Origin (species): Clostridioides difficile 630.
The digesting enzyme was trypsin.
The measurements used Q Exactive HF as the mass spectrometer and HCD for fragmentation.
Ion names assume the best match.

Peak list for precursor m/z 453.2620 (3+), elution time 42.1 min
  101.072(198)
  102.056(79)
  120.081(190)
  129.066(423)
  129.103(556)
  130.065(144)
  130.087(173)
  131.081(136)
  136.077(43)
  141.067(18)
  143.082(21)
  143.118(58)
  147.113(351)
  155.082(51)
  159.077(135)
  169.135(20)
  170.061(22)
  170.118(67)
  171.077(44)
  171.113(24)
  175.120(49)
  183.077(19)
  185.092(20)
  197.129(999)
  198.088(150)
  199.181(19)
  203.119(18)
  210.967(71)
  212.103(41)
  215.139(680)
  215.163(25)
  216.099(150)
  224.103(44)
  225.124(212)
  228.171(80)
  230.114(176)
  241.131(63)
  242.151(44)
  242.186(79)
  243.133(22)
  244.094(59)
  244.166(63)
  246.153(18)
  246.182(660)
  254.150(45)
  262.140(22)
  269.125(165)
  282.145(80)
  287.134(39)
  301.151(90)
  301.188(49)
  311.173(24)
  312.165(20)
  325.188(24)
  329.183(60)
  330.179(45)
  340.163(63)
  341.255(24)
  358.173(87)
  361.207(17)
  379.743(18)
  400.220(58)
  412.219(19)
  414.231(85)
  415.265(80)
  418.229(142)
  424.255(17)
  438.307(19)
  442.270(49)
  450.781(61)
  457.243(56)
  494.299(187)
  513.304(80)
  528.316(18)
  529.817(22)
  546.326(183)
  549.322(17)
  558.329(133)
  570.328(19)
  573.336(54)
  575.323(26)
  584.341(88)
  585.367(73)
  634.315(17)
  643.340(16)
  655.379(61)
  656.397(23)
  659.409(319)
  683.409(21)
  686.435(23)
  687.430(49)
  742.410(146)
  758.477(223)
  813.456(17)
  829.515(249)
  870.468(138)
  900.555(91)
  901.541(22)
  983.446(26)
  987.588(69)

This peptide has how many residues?
It contains 14 residues.

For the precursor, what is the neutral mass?
(m/z − 1.00728) × 3 = 1356.764 Da.

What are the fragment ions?
101.072 → int GA-CO
102.056 → a1
129.066 → int GA
129.103 → y1-H2O
130.087 → y1-NH3
131.081 → int AS-CO
141.067 → int AS-H2O
143.082 → int AA
143.118 → int IG-CO
147.113 → y1
159.077 → int AS
171.113 → int IG
198.088 → int GAS-H2O
212.103 → int ASA-H2O
215.139 → a2
216.099 → int GAS
225.124 → b2-H2O
228.171 → y2-H2O
230.114 → int ASA
242.151 → int IGA
242.186 → int LK
243.133 → b2
246.182 → y2
282.145 → b3-H2O
287.134 → int GASA
301.151 → int KGD
329.183 → int IGAS
341.255 → int VLK
361.207 → y3
379.743 → y7²⁺
400.220 → y4-H2O
415.265 → y8²⁺
418.229 → y4
442.270 → y9-NH3²⁺
450.781 → y9²⁺
494.299 → y10²⁺
528.316 → y5-H2O
529.817 → y11²⁺
546.326 → y5
549.322 → y12-H2O²⁺
558.329 → y12²⁺
659.409 → y6
758.477 → y7
829.515 → y8
900.555 → y9
987.588 → y10

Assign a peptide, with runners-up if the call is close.
EIGASAAVLKGDVK
Estimated confidence: 99%

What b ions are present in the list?
b2.

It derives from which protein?
Probable butyrate kinase (buk, Q18CK3), residues 287 to 300.

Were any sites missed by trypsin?
1 altogether: after K10.

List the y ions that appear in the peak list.
y1, y2, y3, y4, y5, y6, y7, y8, y9, y10, y11 and y12.